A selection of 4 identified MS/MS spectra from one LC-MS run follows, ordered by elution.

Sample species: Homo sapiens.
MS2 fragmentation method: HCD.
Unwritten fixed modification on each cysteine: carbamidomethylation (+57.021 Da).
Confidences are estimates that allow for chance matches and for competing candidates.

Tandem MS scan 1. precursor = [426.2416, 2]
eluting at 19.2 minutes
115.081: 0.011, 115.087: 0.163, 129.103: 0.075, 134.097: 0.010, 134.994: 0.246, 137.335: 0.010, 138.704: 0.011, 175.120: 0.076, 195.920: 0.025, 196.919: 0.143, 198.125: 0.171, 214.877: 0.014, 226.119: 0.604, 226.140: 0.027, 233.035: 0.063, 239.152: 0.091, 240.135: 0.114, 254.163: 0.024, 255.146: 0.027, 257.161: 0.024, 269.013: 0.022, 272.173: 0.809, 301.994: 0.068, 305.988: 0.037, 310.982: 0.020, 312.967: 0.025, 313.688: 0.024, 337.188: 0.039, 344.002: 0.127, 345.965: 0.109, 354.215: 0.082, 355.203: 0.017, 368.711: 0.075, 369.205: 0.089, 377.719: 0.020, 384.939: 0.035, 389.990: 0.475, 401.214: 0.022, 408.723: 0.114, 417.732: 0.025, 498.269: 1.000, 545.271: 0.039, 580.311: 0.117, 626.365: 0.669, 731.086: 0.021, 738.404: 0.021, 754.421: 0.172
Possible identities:
#1 PQKPEPR: firm
Modified residues: none
Calculated mass: 850.4661 Da
Matched intensity: 66%
Residues whose order the peaks leave open: none
Fragment assignments: 175.120 [y1]; 198.125 [a2]; 226.119 [b2]; 226.140 [b4 2+]; 254.163 [y2-H2O]; 255.146 [y2-NH3]; 257.161 [int(QK)]; 272.173 [y2]; 313.688 [y5 2+]; 337.188 [b3-NH3]; 354.215 [b3]; 368.711 [y6-H2O 2+]; 369.205 [y6-NH3 2+]; 377.719 [y6 2+]; 401.214 [y3]; 417.732 [p-NH3 2+]; 498.269 [y4]; 580.311 [b5]; 626.365 [y5]; 754.421 [y6]

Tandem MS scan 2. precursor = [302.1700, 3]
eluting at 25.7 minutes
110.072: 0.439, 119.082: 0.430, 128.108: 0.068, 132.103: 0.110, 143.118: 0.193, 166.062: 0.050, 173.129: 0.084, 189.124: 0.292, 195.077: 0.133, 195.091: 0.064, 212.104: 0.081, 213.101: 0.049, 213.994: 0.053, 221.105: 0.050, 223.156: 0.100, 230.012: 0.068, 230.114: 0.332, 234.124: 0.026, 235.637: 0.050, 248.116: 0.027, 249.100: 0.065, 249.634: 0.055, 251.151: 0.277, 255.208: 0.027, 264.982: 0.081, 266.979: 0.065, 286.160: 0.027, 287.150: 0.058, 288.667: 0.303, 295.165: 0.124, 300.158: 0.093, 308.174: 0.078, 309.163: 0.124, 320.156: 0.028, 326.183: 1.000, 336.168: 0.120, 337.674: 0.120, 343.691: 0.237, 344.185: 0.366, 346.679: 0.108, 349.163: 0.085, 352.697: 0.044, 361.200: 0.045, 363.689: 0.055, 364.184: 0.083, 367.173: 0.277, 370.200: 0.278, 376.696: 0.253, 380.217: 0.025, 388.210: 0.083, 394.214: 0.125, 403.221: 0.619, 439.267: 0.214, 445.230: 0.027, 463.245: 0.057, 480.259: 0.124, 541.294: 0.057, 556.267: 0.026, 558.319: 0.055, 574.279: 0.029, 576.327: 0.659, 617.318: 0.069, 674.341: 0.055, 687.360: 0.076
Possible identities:
#1 VTQHIHGL: good
Modified residues: none
Calculated mass: 903.4926 Da
Matched intensity: 61%
Residues whose order the peaks leave open: none
Fragment assignments: 110.072 [imm(H)]; 132.103 [y1]; 173.129 [a2]; 189.124 [y2]; 212.104 [int(TQ-H2O)]; 223.156 [int(HI-CO)]; 230.114 [int(TQ)]; 251.151 [int(HI)]; 288.667 [y5 2+]; 308.174 [y3-H2O]; 326.183 [y3]; 344.185 [y6-NH3 2+]; 349.163 [int(TQH-H2O)]; 352.697 [y6 2+]; 367.173 [int(TQH)]; 388.210 [int(HIH)]; 394.214 [y7-H2O 2+]; 403.221 [y7 2+]; 439.267 [y4]; 445.230 [int(HIHG)]; 480.259 [int(TQHI)]; 576.327 [y5]; 687.360 [y6-NH3]

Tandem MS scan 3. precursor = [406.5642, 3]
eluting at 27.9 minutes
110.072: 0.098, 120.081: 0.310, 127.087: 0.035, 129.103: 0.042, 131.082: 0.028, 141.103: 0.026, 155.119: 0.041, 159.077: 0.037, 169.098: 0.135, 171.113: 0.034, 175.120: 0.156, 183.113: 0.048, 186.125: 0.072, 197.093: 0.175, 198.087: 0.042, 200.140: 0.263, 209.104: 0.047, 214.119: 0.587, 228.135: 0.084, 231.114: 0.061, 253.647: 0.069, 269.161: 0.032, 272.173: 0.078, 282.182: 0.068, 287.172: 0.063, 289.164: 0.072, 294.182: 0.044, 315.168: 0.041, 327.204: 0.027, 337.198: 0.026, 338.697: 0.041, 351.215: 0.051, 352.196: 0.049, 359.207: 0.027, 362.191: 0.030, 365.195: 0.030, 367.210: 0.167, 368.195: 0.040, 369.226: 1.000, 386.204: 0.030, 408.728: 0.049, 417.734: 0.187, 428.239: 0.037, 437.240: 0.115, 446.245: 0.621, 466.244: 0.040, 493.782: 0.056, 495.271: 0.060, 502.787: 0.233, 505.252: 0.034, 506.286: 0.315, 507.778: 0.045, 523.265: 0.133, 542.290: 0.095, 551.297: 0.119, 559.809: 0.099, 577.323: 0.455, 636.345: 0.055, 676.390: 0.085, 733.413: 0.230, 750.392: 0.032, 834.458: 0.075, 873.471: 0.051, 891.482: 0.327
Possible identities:
#1 VNIGTGVAHPPR: firm
Modified residues: none
Calculated mass: 1216.6677 Da
Matched intensity: 81%
Residues whose order the peaks leave open: none
Fragment assignments: 110.072 [imm(H)]; 131.082 [int(GT-CO)]; 159.077 [int(GT)]; 171.113 [int(IG)]; 175.120 [y1]; 186.125 [a2]; 197.093 [b2-NH3]; 200.140 [int(NI-CO)]; 209.104 [int(AH)]; 214.119 [b2]; 228.135 [int(NI)]; 253.647 [y4 2+]; 272.173 [y2]; 289.164 [y5 2+]; 315.168 [int(GTGV)]; 327.204 [b3]; 338.697 [y6 2+]; 351.215 [y3-H2O]; 352.196 [y3-NH3]; 365.195 [int(GVAH)]; 367.210 [y7 2+]; 369.226 [y3]; 386.204 [int(NIGT)]; 408.728 [y8-H2O 2+]; 417.734 [y8 2+]; 437.240 [y9-H2O 2+]; 446.245 [y9 2+]; 493.782 [y10-H2O 2+]; 502.787 [y10 2+]; 506.286 [y4]; 542.290 [b6]; 551.297 [y11-NH3 2+]; 559.809 [y11 2+]; 577.323 [y5]; 676.390 [y6]; 733.413 [y7]; 834.458 [y8]; 873.471 [y9-H2O]; 891.482 [y9]

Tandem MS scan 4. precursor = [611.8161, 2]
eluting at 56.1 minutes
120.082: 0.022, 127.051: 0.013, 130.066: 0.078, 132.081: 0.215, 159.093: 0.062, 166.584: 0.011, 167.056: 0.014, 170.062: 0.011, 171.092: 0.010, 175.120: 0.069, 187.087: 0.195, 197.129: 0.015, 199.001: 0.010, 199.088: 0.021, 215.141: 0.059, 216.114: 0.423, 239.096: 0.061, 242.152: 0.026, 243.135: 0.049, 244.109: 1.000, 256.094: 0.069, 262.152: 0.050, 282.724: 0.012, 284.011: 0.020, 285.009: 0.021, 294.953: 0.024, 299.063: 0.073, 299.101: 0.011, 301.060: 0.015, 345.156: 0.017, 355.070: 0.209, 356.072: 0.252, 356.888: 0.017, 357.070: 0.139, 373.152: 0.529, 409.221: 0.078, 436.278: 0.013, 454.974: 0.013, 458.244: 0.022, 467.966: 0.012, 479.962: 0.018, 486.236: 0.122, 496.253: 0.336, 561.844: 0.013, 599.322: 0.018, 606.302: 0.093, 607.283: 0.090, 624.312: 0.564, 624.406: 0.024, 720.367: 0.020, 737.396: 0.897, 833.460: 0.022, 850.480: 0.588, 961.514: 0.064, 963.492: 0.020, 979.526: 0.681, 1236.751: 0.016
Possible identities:
#1 GWEILQSFSR: firm
Modified residues: none
Calculated mass: 1221.6142 Da
Matched intensity: 78%
Residues whose order the peaks leave open: G1-W2
Fragment assignments: 120.082 [imm(F)]; 159.093 [imm(W)]; 175.120 [y1]; 215.141 [int(EI-CO)]; 216.114 [a2]; 242.152 [int(LQ)]; 243.135 [int(EI)]; 244.109 [b2]; 262.152 [y2]; 345.156 [a3]; 373.152 [b3]; 409.221 [y3]; 458.244 [a4]; 486.236 [b4]; 496.253 [y4]; 599.322 [b5]; 606.302 [y5-H2O]; 607.283 [y5-NH3]; 624.312 [y5]; 720.367 [y6-NH3]; 737.396 [y6]; 833.460 [y7-NH3]; 850.480 [y7]; 961.514 [y8-H2O]; 979.526 [y8]